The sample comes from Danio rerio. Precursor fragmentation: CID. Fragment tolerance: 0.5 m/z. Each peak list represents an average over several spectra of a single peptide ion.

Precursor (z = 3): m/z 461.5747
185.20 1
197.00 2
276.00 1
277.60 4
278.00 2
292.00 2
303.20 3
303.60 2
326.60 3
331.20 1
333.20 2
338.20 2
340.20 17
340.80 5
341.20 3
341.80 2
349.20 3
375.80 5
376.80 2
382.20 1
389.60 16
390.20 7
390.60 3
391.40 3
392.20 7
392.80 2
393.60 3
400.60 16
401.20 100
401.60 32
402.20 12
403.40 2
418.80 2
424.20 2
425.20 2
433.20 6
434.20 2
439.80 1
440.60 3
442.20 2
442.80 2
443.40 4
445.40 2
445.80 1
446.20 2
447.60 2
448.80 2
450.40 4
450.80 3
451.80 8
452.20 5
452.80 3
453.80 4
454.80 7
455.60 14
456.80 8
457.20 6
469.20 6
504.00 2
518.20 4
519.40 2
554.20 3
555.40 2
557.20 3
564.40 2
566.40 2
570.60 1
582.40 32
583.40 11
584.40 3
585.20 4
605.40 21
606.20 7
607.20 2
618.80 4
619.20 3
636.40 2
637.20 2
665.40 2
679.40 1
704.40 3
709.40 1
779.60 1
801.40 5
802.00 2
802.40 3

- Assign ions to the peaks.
  - 340.20: b6^2+
- 389.60: b7^2+
- 401.20: y7^2+
- 455.60: parent-H2O^3+
- 469.20: b4
- 518.20: y4
- 582.40: b5
- 583.40: b5 M+1
- 605.40: y5
- 704.40: y6
- 801.40: y7

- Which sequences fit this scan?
  SHMLIPVSNQEK 0.99

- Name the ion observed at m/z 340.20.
  m/z 340.20, ion b6^2+, the first 6 residues (SHMLIP), charge 2+.

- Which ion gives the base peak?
  At m/z 401.20 the ion is y7^2+, which denotes the last 7 residues (PVSNQEK), charge 2+.

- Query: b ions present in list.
  b4, b5, b6 and b7.

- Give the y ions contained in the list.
  y4, y5, y6 and y7.